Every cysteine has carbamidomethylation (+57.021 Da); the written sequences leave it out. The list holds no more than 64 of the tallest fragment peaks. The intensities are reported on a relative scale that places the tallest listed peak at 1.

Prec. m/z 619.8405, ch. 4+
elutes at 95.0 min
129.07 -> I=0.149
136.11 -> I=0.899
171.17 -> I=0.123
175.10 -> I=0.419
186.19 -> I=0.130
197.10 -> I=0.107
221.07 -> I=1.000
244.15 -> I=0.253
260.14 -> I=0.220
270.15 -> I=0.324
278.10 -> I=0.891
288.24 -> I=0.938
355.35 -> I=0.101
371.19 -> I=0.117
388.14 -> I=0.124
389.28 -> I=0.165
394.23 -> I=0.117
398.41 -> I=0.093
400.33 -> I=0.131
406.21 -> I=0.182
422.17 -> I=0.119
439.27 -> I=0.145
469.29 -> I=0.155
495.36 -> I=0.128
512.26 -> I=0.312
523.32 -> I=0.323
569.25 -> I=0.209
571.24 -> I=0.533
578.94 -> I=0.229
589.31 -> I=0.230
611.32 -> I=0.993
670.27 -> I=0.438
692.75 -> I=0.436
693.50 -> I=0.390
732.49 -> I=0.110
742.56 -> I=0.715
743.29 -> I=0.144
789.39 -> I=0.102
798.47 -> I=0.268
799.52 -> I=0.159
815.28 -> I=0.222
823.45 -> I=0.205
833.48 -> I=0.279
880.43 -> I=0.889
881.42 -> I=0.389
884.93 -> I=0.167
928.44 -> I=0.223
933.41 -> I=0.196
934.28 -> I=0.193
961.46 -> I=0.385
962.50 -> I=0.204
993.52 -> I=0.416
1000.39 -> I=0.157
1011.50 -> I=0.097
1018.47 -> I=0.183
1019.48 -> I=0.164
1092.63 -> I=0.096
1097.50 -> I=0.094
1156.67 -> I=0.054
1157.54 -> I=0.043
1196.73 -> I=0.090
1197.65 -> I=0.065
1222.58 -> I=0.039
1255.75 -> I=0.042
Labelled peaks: b5 or b11^2 611.32; y2 288.24; b8 880.43; y14^2 742.56; y5 571.24; y6 670.27; y13^2 692.75; y1 175.10; b9 993.52; b8+i 881.42; b2 270.15; b4 512.26; y7 798.47; y11^2 578.94; y18^2 933.41; y17^2 884.93; y7+i 799.52; y14^3 or b4-NH3 495.36; a3 371.19; b10 1092.63; y11 1156.67; y11+i 1157.54; y12 1255.75
Leading candidate: [Acetyl]-AREIVPGDIVEVSVGDKVPADIR - 0.70
Observed mass: 2475.333 Da

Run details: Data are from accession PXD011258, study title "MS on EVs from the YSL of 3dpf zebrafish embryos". Taxon: Danio rerio. Conditions of this sample: material: extracellular vesicles. Digestion: trypsin. Recorded with HCD fragmentation (instrument: LTQ Orbitrap). MS2 resolution: low (0.5 m/z tolerance).